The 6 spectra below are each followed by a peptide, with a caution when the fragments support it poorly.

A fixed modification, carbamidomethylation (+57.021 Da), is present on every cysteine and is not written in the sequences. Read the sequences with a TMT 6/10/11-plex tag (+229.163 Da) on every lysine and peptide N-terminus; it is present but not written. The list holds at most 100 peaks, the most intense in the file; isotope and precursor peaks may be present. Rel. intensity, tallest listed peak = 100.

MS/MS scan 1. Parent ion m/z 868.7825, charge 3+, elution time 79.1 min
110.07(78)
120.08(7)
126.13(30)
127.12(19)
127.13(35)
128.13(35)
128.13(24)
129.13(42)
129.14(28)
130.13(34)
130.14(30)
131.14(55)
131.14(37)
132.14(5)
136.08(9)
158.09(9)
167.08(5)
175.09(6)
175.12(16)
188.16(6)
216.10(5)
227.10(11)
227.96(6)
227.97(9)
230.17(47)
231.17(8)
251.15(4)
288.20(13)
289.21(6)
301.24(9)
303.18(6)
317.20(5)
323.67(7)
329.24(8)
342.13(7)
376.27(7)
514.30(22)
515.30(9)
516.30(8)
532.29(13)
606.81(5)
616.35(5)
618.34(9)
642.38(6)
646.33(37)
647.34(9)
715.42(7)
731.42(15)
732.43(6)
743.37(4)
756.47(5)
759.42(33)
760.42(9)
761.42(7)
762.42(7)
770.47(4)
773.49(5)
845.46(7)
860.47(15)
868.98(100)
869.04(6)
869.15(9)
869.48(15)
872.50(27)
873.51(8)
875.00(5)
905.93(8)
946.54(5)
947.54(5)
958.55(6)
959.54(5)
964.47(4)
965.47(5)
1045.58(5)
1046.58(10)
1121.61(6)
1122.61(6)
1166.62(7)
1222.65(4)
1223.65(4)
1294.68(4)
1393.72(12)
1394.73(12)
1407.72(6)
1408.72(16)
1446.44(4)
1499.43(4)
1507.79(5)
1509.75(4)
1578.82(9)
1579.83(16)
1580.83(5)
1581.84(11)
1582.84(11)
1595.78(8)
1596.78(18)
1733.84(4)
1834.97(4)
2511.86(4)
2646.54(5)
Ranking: none found

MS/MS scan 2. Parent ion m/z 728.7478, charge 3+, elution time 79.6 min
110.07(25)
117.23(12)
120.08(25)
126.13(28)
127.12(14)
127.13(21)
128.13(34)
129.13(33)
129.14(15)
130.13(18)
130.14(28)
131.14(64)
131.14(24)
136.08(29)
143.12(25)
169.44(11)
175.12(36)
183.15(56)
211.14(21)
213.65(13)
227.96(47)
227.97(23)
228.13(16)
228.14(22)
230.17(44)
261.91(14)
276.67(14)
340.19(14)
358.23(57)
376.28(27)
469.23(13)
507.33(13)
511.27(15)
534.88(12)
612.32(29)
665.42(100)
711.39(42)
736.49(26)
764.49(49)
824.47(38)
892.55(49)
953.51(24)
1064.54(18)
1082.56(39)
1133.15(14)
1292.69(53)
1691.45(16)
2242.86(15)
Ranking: unknown

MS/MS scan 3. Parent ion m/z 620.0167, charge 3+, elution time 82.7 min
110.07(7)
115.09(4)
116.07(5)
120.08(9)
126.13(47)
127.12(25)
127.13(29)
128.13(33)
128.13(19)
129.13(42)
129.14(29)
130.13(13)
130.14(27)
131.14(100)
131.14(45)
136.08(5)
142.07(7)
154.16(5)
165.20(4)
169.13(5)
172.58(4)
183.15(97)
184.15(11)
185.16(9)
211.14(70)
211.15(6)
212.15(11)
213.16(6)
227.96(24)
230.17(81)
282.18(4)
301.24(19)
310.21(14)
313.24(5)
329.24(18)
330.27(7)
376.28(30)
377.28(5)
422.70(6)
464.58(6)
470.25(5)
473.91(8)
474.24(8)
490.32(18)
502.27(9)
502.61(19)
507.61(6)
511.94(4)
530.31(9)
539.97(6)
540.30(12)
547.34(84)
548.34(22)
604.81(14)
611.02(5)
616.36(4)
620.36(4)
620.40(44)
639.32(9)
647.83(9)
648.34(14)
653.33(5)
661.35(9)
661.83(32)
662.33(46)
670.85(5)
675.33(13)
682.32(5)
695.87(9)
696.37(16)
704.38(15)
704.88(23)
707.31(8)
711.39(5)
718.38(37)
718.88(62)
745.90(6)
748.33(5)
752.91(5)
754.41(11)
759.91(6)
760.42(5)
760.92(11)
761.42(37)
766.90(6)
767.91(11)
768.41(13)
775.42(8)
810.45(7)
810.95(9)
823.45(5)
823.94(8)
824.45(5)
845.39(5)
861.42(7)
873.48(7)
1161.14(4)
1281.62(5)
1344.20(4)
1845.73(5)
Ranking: unassigned

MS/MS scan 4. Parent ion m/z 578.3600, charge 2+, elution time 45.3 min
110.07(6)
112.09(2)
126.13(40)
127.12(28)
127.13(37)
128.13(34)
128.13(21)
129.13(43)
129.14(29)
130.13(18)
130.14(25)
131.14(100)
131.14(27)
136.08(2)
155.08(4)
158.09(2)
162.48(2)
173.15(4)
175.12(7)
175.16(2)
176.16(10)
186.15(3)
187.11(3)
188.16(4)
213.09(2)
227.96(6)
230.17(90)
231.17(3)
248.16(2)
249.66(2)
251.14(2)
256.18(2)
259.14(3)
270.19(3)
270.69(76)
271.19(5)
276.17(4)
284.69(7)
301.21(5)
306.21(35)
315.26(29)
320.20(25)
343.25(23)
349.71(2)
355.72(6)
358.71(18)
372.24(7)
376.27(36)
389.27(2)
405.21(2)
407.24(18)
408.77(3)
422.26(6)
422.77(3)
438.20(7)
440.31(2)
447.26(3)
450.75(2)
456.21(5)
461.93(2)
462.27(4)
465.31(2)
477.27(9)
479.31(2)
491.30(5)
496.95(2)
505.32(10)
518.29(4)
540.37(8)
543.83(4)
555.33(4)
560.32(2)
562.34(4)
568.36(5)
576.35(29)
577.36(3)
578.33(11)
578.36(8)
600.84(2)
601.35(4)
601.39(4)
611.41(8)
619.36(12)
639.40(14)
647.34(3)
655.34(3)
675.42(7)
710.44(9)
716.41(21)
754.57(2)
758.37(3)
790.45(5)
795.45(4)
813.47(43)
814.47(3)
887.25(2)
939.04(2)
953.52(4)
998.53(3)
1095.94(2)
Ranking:
1. IPPGADK, probability 0.90
Explained peaks:
- 126.13: reporter
- 127.12: reporter
- 127.13: reporter
- 128.13: reporter
- 128.13: reporter
- 129.13: reporter
- 129.14: reporter
- 130.13: reporter
- 130.14: reporter
- 131.14: reporter
- 131.14: reporter
- 230.17: intact tag
- 231.17: intact tag iso1
- 315.26: a(1)+
- 343.25: b(1)+
- 349.71: y(5)-H2O++
- 358.71: y(5)++
- 376.27: y(1)+
- 407.24: y(6)++
- 438.20: PPGAD internal
- 440.31: b(2)+
- 491.30: y(2)+
- 562.34: y(3)+
- 578.36: precursor++
- 601.35: y(4)-H2O+
- 619.36: y(4)+
- 716.41: y(5)+
- 795.45: y(6)-H2O+
- 813.47: y(6)+
- 814.47: y(6)+ iso1

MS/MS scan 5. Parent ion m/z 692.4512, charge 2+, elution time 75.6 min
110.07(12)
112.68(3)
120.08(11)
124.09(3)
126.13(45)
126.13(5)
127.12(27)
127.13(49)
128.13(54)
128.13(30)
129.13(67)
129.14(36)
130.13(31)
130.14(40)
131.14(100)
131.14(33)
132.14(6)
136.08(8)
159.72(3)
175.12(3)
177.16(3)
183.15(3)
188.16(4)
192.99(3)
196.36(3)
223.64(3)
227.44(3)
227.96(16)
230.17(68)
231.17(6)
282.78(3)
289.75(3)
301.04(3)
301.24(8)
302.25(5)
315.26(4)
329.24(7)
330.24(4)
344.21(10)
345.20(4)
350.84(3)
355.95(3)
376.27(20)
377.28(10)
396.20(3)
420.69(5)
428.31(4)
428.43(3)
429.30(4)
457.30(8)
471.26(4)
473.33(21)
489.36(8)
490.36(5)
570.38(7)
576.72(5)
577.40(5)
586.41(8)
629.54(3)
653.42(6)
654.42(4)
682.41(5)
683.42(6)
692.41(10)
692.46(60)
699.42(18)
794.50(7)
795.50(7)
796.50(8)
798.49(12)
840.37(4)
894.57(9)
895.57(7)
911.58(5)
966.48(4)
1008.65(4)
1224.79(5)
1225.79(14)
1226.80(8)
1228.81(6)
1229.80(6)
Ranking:
1. NLLEVIPK, probability 0.95
Explained peaks:
- 126.13: reporter
- 126.13: reporter
- 127.12: reporter
- 127.13: reporter
- 128.13: reporter
- 128.13: reporter
- 129.13: reporter
- 129.14: reporter
- 130.13: reporter
- 130.14: reporter
- 131.14: reporter
- 131.14: reporter
- 132.14: reporter iso1
- 230.17: intact tag
- 231.17: intact tag iso1
- 344.21: b(1)+
- 376.27: y(1)+
- 377.28: y(1)+ iso1
- 429.30: a(2)+
- 457.30: b(2)+
- 473.33: y(2)+
- 570.38: b(3)+
- 586.41: y(3)+
- 699.42: b(4)+
- 798.49: b(5)+
- 911.58: b(6)+

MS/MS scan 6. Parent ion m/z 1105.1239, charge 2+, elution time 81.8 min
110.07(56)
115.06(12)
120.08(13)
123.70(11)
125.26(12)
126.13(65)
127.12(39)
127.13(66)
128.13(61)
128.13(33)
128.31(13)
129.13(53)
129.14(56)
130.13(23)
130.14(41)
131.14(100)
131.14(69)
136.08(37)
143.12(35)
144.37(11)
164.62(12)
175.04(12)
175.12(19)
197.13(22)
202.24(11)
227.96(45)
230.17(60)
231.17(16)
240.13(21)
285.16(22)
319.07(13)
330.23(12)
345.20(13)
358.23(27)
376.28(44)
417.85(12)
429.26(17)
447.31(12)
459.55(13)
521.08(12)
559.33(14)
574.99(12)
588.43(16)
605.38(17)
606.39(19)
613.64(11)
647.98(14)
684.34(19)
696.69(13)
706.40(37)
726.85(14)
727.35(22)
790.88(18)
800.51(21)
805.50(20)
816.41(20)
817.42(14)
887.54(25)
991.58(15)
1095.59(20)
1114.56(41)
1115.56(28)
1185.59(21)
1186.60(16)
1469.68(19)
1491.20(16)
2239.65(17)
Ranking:
1. DTIFIDSSTISPDLVK, probability 0.90
Explained peaks:
- 120.08: imm F
- 126.13: reporter
- 127.12: reporter
- 127.13: reporter
- 128.13: reporter
- 128.13: reporter
- 129.13: reporter
- 129.14: reporter
- 130.13: reporter
- 130.14: reporter
- 131.14: reporter
- 131.14: reporter
- 230.17: intact tag
- 231.17: intact tag iso1
- 345.20: b(1)+
- 376.28: y(1)+
- 559.33: b(3)+
- 588.43: y(3)+
- 706.40: b(4)+
- 800.51: y(5)+
- 887.54: y(6)+

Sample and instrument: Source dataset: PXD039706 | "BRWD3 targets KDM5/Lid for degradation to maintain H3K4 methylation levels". Species of origin: Drosophila melanogaster. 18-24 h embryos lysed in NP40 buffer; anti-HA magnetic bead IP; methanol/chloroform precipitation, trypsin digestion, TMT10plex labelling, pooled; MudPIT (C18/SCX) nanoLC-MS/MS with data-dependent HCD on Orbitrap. Sample details: material: embryos; time: 18-24 h after egg laying; extract: anti-HA immunoprecipitation; mixed conditions: BRWD3-HA IP and Oregon-R control IP, 3 replicates each. Cleaved with trypsin. Instrument and fragmentation method: Orbitrap Fusion, HCD.